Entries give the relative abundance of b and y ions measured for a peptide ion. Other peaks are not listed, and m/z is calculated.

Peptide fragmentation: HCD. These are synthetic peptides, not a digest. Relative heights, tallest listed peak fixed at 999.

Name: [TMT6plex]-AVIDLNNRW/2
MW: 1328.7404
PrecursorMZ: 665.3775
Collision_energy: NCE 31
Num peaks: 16
205.10 40 y1
301.21 290 b1
361.20 30 y2
400.28 310 b2
475.24 30 y3
513.36 160 b3
563.33 360 b8++
589.28 30 y4
628.39 999 b4
702.37 789 y5
741.47 130 b5
817.40 90 y6
855.51 90 b6
930.48 130 y7
969.56 50 b7
1029.55 150 y8

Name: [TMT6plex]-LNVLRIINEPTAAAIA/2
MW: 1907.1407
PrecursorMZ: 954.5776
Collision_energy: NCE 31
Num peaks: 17
203.14 40 y2
343.25 40 b1
457.30 20 b2
556.37 20 b3
583.38 20 b8++
614.35 20 y7
647.91 110 b9++
669.45 10 b4
696.43 30 b10++
746.96 90 b11++
782.47 250 b12++
817.99 649 b13++
853.51 999 b14++
910.05 310 b15++
1051.72 20 b7
1165.76 10 b8
1294.80 40 b9

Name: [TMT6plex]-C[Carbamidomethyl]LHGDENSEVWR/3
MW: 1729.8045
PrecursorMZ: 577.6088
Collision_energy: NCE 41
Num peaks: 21
175.12 549 y1
320.68 280 b3++
349.19 150 b4++
361.20 150 y2
390.20 999 b1
406.70 420 b5++
460.27 180 y3
471.22 80 b6++
503.28 659 b2
528.24 80 b7++
571.76 30 b8++
589.31 100 y4
614.77 30 y10++
640.34 90 b3
676.34 180 y5
697.37 20 b4
790.38 140 y6
812.39 50 b5
919.43 140 y7
1034.45 80 y8
1091.48 200 y9

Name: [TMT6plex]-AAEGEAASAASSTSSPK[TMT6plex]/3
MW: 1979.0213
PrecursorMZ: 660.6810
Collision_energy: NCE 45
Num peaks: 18
237.17 60 y2++
301.21 80 b1
372.24 130 b2
376.28 320 y1
473.33 769 y2
501.29 250 b3
558.31 200 b4
560.36 140 y3
647.39 170 y4
687.35 999 b5
740.38 50 y14++
748.44 80 y5
758.39 539 b6
829.43 200 b7
835.47 50 y6
916.46 110 b8
922.50 50 y7
987.49 30 b9

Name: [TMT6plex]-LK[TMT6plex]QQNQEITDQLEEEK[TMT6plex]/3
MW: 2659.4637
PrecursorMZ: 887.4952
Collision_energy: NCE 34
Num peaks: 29
343.25 120 b1
350.76 60 b2++
376.28 420 y1
414.79 70 b3++
478.82 130 b4++
505.32 300 y2
535.84 210 b5++
599.87 320 b6++
634.36 340 y3
664.39 999 b7++
700.51 60 b2
720.93 330 b8++
763.40 400 y4
771.46 110 b9++
828.57 30 b3
828.97 330 b10++
876.49 250 y5
893.00 130 b11++
949.54 30 b12++
956.63 30 b4
1004.55 110 y6
1014.06 20 b13++
1070.67 30 b5
1119.57 80 y7
1198.73 10 b6
1220.62 120 y8
1327.77 30 b7
1333.70 40 y9
1462.75 10 y10

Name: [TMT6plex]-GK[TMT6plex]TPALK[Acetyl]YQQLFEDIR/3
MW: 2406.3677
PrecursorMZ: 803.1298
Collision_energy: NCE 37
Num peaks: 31
175.12 150 y1
287.19 10 b1
288.20 999 y2
322.73 30 b2++
373.25 90 b3++
403.23 50 y3
457.30 320 b5++
513.84 200 b6++
532.27 30 y4
598.89 509 b7++
644.45 40 b2
679.34 90 y5
680.42 180 b8++
744.45 180 b9++
745.50 90 b3
792.43 90 y6
808.48 150 b10++
865.02 40 b11++
913.59 70 b5
920.48 90 y7
1026.67 80 b6
1048.54 80 y8
1060.59 60 b14++
1061.10 50 y15++
1117.14 20 b15++
1196.78 60 b7
1211.61 120 y9
1359.84 20 b8
1381.71 50 y10
1494.80 10 y11
1662.89 10 y13

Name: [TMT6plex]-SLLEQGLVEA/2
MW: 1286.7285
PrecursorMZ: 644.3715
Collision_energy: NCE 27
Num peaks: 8
219.10 214 y2
318.17 202 y3
543.37 131 b3
672.41 178 b4
800.47 167 b5
857.49 999 b6
970.58 857 b7
1069.65 428 b8

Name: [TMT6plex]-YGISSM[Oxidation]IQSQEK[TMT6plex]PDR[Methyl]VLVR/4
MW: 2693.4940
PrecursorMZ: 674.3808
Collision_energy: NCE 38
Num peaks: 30
175.12 749 y1
328.73 809 y5++
387.27 40 y3
393.23 180 b1
409.27 699 y8+++
434.77 180 y7++
450.26 400 b2
452.28 40 y9+++
486.34 100 y4
494.97 100 y10+++
523.98 130 y11+++
563.34 490 b3
566.67 280 y12+++
604.36 320 y13+++
613.40 220 y8++
650.37 599 b4
653.37 200 y14+++
656.46 100 y5
677.92 130 y9++
711.39 60 y16+++
737.40 679 b5
741.95 230 y10++
768.10 100 y18+++
785.47 999 y11++
807.78 90 b17+++
840.80 130 b18+++
849.50 729 y12++
884.44 450 b6
906.04 320 y13++
997.52 80 b7

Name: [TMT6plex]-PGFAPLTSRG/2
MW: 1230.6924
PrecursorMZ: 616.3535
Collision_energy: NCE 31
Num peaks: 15
232.14 43 y2
319.17 79 y3
384.24 165 b2
420.22 43 y4
531.31 378 b3
578.84 609 b9++
602.35 999 b4
630.36 439 y6
699.40 37 b5
701.39 268 y7
812.49 286 b6
848.46 79 y8
905.48 158 y9
913.53 146 b7
1000.57 49 b8

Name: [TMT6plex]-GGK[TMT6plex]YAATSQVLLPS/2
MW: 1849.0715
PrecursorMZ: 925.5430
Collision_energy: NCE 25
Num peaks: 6
203.10 70 y2
316.19 20 y3
661.88 50 b9++
711.41 190 b10++
767.95 599 b11++
824.50 999 b12++

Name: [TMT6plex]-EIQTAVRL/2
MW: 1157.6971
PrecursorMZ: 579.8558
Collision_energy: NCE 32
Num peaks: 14
132.10 40 y1
288.20 60 y2
359.21 509 b1
387.27 40 y3
458.31 80 y4
472.30 220 b2
514.31 999 b7++
559.36 180 y5
600.36 290 b3
687.41 300 y6
701.40 260 b4
772.44 709 b5
800.50 420 y7
871.51 330 b6

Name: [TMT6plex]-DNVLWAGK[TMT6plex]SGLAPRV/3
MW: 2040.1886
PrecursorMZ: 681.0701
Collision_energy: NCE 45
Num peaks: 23
118.09 30 y1
186.12 170 y3++
274.19 20 y2
345.20 939 b1
371.24 150 y3
442.28 60 y4
459.24 999 b2
528.84 20 y8++
555.36 40 y5
558.31 819 b3
592.87 40 y10++
612.38 80 y6
671.39 549 b4
671.90 50 b8++
685.91 20 y11++
699.41 90 y7
742.45 40 y12++
743.92 130 b10++
800.47 60 b11++
857.47 150 b5
928.51 90 b6
985.53 30 b7
1113.69 60 y9